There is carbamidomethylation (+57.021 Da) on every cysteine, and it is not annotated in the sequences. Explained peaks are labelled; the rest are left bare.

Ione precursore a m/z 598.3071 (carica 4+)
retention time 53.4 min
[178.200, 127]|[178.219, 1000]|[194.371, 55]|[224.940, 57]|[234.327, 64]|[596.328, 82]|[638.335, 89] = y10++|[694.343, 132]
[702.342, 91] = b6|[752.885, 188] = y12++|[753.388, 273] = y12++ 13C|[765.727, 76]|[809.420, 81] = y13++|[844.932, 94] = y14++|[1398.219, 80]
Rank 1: ETQETLALTQGK[GG]LHEVGHER, probability 60%
Precursor neutral mass: 2389.199 Da

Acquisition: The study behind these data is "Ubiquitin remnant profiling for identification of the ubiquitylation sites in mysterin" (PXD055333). This one is from Homo sapiens. The sample: strain: HEK293T; material: cells; genotype: mysterin RING finger mutant (H4014N) overexpression; extract: K-ε-GG ubiquitin remnant peptide enrichment. Proteins were subjected to digestion with trypsin. The peptide ions were fragmented by HCD; the mass spectrometer was Orbitrap Fusion Lumos.